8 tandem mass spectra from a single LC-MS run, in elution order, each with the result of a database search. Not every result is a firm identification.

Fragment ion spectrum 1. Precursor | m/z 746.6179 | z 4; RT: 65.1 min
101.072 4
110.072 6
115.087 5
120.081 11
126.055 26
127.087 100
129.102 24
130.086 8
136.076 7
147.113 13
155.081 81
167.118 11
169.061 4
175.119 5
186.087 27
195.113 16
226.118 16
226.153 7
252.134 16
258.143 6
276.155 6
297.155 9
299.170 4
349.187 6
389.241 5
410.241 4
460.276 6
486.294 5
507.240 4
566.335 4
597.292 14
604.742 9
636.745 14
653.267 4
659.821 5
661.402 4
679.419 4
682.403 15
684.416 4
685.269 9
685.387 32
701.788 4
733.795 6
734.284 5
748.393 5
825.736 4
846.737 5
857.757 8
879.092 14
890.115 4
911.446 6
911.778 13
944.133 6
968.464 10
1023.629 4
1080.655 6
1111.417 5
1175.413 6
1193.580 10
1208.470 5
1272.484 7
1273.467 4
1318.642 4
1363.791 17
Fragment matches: a2 at 127.09, b2 at 155.08, y6 at 685.39, y1-H2O at 129.10, y13 at 1363.79, internal-PP at 195.11, internal-PQ at 226.12, b3 at 252.13, y13 2+ at 682.40, y24 3+ at 879.09, y25 3+ isotope at 911.78, y1 at 147.11, internal-PP-CO at 167.12, internal-PQA at 297.16, y1-NH3 at 130.09, internal-PK at 226.15, y2 at 276.16, y2-H2O at 258.14, y25 3+ at 911.45, y4 at 460.28, b4 at 349.19, y23 3+ at 846.74, y3 at 389.24, internal-IPQA at 410.24, immonium Q at 101.07, y9 at 1023.63
Call: GPPPPPGDENREM[+15.9949]DDPSVGPKIPQALEK
Estimated probability: 90%

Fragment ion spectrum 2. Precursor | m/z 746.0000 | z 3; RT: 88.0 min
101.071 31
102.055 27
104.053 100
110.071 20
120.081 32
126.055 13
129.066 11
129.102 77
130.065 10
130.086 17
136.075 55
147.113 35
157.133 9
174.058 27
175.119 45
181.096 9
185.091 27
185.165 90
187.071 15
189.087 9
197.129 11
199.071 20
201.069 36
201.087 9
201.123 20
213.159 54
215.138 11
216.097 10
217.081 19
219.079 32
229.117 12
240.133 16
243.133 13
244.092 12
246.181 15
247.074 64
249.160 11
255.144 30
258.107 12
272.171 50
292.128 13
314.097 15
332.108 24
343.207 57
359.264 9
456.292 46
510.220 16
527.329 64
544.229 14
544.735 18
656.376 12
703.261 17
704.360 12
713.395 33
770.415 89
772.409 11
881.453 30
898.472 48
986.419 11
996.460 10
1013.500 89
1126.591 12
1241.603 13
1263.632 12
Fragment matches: immonium M at 104.05, y8 at 770.42, y10 at 1013.50, y5 at 527.33, y3 at 343.21, y2 at 272.17, y9 at 898.47, y4 at 456.29, y1 at 175.12, y7 at 713.40, immonium Q at 101.07, y2-NH3 at 255.14, y9-NH3 at 881.45, immonium E at 102.06, b1 at 174.06, internal-DTD at 332.11, internal-DT-H2O at 199.07, internal-DL-CO at 201.12, internal-DT at 217.08, internal-DTD-H2O at 314.10, internal-GE at 187.07, internal-LE at 243.13, y12 at 1241.60, y6 at 656.38, y11 at 1126.59, internal-DQ at 244.09, internal-GEA at 258.11, internal-DL at 229.12, internal-LE-CO at 215.14, internal-DQ-CO at 216.10, internal-DT-CO at 189.09, internal-EA at 201.09
Call: [+42.0106]-MDTDLETM[+15.9949]DLDQGGEALAPR
Estimated probability: 85%
Other possibilities: [+42.0106]-M[+15.9949]DTDLETMDLDQGGEALAPR (10%)

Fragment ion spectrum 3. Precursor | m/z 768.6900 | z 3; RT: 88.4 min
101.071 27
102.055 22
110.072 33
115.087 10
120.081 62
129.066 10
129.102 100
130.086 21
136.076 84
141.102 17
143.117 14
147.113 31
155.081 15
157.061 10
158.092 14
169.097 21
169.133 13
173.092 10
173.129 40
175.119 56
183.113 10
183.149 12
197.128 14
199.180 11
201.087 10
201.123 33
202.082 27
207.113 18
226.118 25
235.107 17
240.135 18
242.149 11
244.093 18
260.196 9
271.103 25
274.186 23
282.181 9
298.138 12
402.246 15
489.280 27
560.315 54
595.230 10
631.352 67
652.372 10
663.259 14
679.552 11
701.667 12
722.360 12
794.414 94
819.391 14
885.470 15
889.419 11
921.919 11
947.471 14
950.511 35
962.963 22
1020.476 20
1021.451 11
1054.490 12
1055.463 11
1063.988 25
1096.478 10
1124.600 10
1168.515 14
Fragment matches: y8 at 794.41, immonium Y at 136.08, y7 at 631.35, immonium F at 120.08, y1 at 175.12, y6 at 560.32, a2 at 173.13, y10 at 950.51, b2 at 201.12, y5 at 489.28, internal-SGG at 202.08, immonium E at 102.06, internal-YA-CO at 207.11, internal-ADG at 244.09, internal-YA at 235.11, y4 at 402.25, y1-NH3 at 158.09, y16 2+ at 819.39, b3-H2O at 298.14, b9-H2O at 1021.45, internal-EA-CO at 173.09, b2-H2O at 183.11, internal-EA at 201.09
Call: ISDFGM[+15.9949]SREEADGVYAASGGLR
Estimated probability: 90%

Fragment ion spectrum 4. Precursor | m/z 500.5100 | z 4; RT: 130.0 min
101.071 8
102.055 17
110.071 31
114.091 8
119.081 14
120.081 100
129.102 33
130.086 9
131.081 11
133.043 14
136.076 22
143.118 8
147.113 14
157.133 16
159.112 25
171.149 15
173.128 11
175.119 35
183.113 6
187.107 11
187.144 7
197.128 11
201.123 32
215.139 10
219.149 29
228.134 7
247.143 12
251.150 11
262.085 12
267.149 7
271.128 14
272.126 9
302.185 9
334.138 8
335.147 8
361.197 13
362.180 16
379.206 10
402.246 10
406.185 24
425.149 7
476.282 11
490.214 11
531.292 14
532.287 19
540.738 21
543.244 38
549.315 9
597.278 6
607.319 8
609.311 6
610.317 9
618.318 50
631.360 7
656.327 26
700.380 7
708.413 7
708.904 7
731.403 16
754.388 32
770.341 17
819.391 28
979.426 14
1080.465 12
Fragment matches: y4 at 543.24, y1 at 175.12, immonium H at 110.07, y6 at 819.39, y5 at 656.33, y3 at 406.19, immonium Y at 136.08, y8 2+ at 540.74, b5-NH3 at 532.29, b3-NH3 at 362.18, y7 at 979.43, immonium C(cam) at 133.04, b3-H2O at 361.20, y8 at 1080.47, y7 2+ at 490.21, b3 at 379.21, b5 at 549.32, y4 2+ at 272.13, a1 at 101.07, y2 at 335.15, internal-TC[+57.0215]Y at 425.15, b6-NH3 at 631.36, y9 2+ at 597.28
Call: QLHLGVSAITC[+57.0215]YLHAC[+57.0215]R
Estimated probability: 90%

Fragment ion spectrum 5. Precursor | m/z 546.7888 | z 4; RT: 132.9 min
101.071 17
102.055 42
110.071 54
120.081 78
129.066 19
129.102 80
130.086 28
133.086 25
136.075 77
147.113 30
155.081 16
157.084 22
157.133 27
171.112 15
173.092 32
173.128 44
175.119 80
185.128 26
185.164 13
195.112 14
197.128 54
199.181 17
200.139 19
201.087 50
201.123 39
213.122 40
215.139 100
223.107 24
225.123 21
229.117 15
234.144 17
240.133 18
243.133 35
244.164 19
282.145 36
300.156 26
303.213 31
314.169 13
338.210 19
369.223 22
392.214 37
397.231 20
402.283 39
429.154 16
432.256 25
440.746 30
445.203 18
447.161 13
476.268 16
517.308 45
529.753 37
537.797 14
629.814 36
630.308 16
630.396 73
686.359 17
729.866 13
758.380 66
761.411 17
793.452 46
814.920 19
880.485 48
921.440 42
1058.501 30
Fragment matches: a2 at 215.14, y1 at 175.12, y13 2+ at 758.38, immonium H at 110.07, a1 at 102.06, y7 at 921.44, y8 2+ at 529.75, internal-EIG-H2O at 282.15, y10 2+ at 629.81, b2 at 243.13, y2 at 303.21, y8 at 1058.50, internal-EIG at 300.16, y3 at 432.26, b2-H2O at 225.12, b3-H2O at 338.21, y14 2+ at 814.92, y6 at 761.41, y11 2+ at 686.36, y12 2+ at 729.87, internal-IAE at 314.17
Call: ELIAEIGSLSLHC[+57.0215]TIDEKR
Estimated probability: 99%

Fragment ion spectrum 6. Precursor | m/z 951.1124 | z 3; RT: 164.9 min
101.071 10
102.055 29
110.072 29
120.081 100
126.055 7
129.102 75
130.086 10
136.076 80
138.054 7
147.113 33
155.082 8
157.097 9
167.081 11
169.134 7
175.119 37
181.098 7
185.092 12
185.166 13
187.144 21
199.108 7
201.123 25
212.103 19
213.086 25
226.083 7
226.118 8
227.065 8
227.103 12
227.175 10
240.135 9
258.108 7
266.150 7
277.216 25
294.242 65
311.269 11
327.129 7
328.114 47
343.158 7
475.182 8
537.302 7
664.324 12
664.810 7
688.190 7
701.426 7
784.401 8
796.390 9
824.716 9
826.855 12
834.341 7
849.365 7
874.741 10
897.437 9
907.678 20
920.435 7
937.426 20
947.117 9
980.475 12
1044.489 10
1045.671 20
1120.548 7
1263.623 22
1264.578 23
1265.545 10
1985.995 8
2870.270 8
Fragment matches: immonium F at 120.08, immonium Y at 136.08, y1-H2O at 129.10, internal-PDD at 328.11, y1 at 147.11, immonium E at 102.06, b8 at 937.43, y11 2+ at 664.32, y1-NH3 at 130.09, y8 at 1044.49, internal-PDDF at 475.18, y4 at 537.30, internal-NPD at 327.13
Call: KTFESTENPDDFLPSVM[+15.9949]TC[+57.0215]VNYLK
Estimated probability: 90%

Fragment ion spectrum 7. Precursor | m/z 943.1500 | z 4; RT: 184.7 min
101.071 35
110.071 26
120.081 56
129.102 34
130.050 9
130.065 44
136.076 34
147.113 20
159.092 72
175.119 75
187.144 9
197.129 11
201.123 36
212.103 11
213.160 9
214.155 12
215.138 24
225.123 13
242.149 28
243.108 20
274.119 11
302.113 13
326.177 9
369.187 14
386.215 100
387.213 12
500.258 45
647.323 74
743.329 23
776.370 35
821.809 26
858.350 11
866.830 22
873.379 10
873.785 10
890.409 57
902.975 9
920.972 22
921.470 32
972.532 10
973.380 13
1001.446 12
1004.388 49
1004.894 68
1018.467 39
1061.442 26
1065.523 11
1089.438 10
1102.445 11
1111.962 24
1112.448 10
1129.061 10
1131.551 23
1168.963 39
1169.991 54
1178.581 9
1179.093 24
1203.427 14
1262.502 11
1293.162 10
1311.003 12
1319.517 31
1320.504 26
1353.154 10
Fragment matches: y3 at 386.22, y1 at 175.12, y5 at 647.32, immonium W at 159.09, b17 2+ at 1004.89, y7 at 890.41, immonium F at 120.08, y4 at 500.26, y8 at 1018.47, y6 at 776.37, immonium Q at 101.07, internal-LQ at 242.15, b19 2+ at 1111.96, internal-IT at 215.14, y9 at 1131.55, b7 at 743.33, b15 2+ at 866.83, internal-QN at 243.11, y3-NH3 at 369.19, b11 at 1203.43, internal-DW at 302.11, b9 at 973.38, y8-NH3 at 1001.45, b22-H2O 2+ at 1311.00, internal-LQ-CO at 214.16, internal-IT-H2O at 197.13, internal-NP at 212.10, b8 at 858.35, internal-DW-CO at 274.12, b21 2+ at 1262.50, y7-NH3 at 873.38, internal-IT-CO at 187.14
Call: DGEGRIDDDDDEREN[+0.9840]FEITDWDLQNEFNPNR
Estimated probability: 98%

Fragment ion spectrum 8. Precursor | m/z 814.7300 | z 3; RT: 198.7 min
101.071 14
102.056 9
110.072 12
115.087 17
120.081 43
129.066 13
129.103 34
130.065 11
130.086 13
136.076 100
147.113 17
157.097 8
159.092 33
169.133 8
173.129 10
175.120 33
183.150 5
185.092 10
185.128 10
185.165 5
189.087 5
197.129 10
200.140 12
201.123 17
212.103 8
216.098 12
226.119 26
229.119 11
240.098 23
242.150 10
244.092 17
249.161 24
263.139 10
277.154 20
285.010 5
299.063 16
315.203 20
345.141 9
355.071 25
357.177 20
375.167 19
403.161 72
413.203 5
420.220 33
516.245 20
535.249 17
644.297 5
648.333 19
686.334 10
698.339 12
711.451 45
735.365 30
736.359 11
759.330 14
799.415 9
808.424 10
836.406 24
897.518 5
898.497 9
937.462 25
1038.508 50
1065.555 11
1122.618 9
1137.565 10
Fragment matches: immonium Y at 136.08, b3-NH3 at 403.16, y10 at 1038.51, y4 at 420.22, y1 at 175.12, y7 at 735.37, y9 at 937.46, y8 at 836.41, internal-YL-CO at 249.16, b2-NH3 at 240.10, internal-YL at 277.15, b4-NH3 at 516.25, internal-LQD at 357.18, y6 at 648.33, internal-QD at 244.09, y5 at 535.25, internal-VT at 201.12, b6-NH3 at 759.33, a1 at 101.07, internal-TN at 216.10, internal-DL at 229.12, internal-LQ at 242.15, internal-LA at 185.13, internal-VT-CO at 173.13, immonium E at 102.06, internal-TNE at 345.14, internal-TS at 189.09
Call: QQYLQDLATNEVTTTSLDSASR selected as M+1
Estimated probability: 60%
Other possibilities: Q[+0.9840]QYLQDLATNEVTTTSLDSASR (20%)

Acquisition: Sample origin: Homo sapiens. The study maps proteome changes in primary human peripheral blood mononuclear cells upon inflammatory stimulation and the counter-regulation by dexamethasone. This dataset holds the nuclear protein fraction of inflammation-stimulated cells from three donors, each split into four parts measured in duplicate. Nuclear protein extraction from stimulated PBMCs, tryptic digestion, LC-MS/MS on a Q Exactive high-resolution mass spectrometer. Conditions of this sample: material: peripheral blood mononuclear cells; treatment: inflammatory stimulation; extract: nuclear proteins; method: Q Exactive LC-MS/MS. Digestion: trypsin. Fragmented using HCD.